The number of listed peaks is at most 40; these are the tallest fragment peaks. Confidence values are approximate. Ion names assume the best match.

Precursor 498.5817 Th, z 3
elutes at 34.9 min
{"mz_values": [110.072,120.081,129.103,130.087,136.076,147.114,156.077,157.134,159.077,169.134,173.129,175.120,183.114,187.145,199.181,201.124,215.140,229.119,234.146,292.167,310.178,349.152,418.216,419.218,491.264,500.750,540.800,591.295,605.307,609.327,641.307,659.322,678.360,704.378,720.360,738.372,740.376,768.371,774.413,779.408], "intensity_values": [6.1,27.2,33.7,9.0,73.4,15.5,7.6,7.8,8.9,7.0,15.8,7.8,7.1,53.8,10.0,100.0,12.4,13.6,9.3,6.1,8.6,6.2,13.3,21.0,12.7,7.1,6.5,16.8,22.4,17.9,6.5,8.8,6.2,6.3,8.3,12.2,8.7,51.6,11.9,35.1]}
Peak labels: 147.114 y1 +K | 310.178 y2 +Y | 609.327 y5 +GEL | 738.372 y6 +E | 418.216 y7^2 +P | 292.167 b2 +YK | 659.322 b5 +YFG | 129.103 y1-18 | 130.087 y1-17 | 720.360 y6-18 | 641.307 b5-18 | 120.081 immonium F | 136.076 immonium Y
First choice: YKYFGPEGELYK (confidence 0.99)
Chemical formula: C73H100N14O20
Precursor mass error: -0.4 ppm
Intensity explained: 33%
Bonds covered: 6 of 11
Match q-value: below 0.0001
Observed mass: 1492.723 Da

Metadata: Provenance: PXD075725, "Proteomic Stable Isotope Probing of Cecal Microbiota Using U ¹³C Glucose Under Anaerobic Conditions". Proteins extracted from anaerobic cultures, FASP trypsin digestion (30 kDa filters), desalted; 1 µg peptides on XSelect CSH C18 nanoLC, 90 min gradient, Orbitrap Fusion DDA, HCD MS2 at 30,000 resolution, 5 m/z isolation window. The sample: organism: mouse cecal microbiota; treatment: 100% U-13C glucose labelling; medium: deoxygenated M9 medium with 0.3 g/L sodium thioglycolate; setting: anaerobic incubation. Enzymatic digestion was performed using trypsin. Instrument used: Orbitrap Fusion Lumos. Fragmentation used: HCD.